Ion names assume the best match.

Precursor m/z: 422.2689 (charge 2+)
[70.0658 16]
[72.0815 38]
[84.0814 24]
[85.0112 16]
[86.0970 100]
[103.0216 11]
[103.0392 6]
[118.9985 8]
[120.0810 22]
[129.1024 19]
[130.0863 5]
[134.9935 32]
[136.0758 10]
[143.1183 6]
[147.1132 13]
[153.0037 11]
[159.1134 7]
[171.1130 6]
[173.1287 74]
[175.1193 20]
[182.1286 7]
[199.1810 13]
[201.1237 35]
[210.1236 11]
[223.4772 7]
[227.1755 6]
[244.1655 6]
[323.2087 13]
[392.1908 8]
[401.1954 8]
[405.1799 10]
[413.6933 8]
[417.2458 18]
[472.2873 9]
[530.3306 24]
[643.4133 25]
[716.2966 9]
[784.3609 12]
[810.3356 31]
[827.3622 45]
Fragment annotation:
175.1193 y1
417.2458 y3
530.3306 y4
643.4133 y5
201.1237 b2
173.1287 a2
86.0970 Imm-L/I
Suggested sequence: SLLLLER
Probability: 65%
Next best: VTLLELR (15%)
The evidence is split between these peptides.

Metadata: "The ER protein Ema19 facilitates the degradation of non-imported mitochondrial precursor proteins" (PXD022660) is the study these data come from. The study's record names Chlamydomonas reinhardtii and Saccharomyces cerevisiae. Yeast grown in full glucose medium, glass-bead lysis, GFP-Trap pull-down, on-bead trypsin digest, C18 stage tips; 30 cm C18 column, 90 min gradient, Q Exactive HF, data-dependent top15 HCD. Sample details: material: cell lysate; medium: full medium with 2% glucose; extract: GFP-Trap co-immunoprecipitation, on-bead tryptic digest. Protease: trypsin. Source instrument: Q Exactive HF. Charge deconvolution was applied to those fragments whose charge was readable.